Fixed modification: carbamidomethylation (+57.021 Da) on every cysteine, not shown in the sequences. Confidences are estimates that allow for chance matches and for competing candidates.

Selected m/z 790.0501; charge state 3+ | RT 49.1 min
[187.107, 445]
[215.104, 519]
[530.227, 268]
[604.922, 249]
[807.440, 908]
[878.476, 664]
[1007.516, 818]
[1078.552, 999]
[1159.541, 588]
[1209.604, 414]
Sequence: DVVDETSVSNLMAEASEFGVIR - 0.90
Intensity explained: 91%
Backbone bonds with an ion: 6 of 21
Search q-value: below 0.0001
Protein match: 3-oxoacyl-[acyl-carrier-protein] reductase FabG (fabG1, A0A0D8FXX1)
Position in protein: 59-80
Termini: one end was not made by the enzyme
Peak identities:
y10 1078.552
y7 807.440
y9 1007.516
y8 878.476
b11 1159.541
b2 215.104
a2 187.107
y11 1209.604

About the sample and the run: The sample comes from Ferrimicrobium acidiphilum DSM 19497. Conditions of this sample: strain: DSM 19497; material: cells. Digest: trypsin. Measured on Orbitrap Fusion (HCD).